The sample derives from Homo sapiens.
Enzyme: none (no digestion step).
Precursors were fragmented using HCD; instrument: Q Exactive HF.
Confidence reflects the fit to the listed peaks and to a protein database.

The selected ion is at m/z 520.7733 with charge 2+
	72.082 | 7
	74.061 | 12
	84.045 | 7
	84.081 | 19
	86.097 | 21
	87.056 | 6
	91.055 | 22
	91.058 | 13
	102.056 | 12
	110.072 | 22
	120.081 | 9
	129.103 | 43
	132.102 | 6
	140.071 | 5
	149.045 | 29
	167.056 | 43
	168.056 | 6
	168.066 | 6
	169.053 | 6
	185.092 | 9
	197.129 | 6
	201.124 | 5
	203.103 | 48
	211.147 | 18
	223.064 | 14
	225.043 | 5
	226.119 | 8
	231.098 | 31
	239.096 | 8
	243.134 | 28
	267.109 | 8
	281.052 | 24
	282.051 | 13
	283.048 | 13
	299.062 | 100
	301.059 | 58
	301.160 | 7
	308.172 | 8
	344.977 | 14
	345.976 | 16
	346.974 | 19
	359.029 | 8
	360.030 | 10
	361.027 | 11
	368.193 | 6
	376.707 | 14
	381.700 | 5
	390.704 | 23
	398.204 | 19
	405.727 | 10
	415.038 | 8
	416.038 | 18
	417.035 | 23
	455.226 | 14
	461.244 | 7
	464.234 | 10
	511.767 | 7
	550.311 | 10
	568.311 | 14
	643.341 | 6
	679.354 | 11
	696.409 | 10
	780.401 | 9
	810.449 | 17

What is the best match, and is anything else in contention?
TENKGIHEL
Estimated probability: 99%

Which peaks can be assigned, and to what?
* 132.102 = y1
* 398.204 = y3
* 568.311 = y5
* 696.409 = y6
* 810.449 = y7
* 405.727 = y7(2+)
* 231.098 = b2
* 643.341 = b6
* 780.401 = b7
* 390.704 = b7(2+)
* 455.226 = b8(2+)
* 243.134 = y2-H2O
* 461.244 = y8-H2O(2+)
* 381.700 = b7-H2O(2+)
* 74.061 = a1
* 203.103 = a2
* 511.767 = precursor-H2O(2+)
* 308.172 = internal GIH
* 84.045 = immonium E-H2O
* 84.081 = immonium K-NH3
* 86.097 = immonium L/I
* 87.056 = immonium N
* 102.056 = immonium E
* 110.072 = immonium H

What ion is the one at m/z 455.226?
It is b8(2+) at m/z 455.226: the first 8 residues (TENKGIHE), charge 2+.

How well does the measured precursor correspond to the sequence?
Error in ppm: +2.1 (calculated m/z 520.7722).

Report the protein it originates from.
Bromodomain-containing protein 8 (BRD8, Q9H0E9), residues 490 to 498.

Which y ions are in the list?
y1, y3, y5, y6 and y7.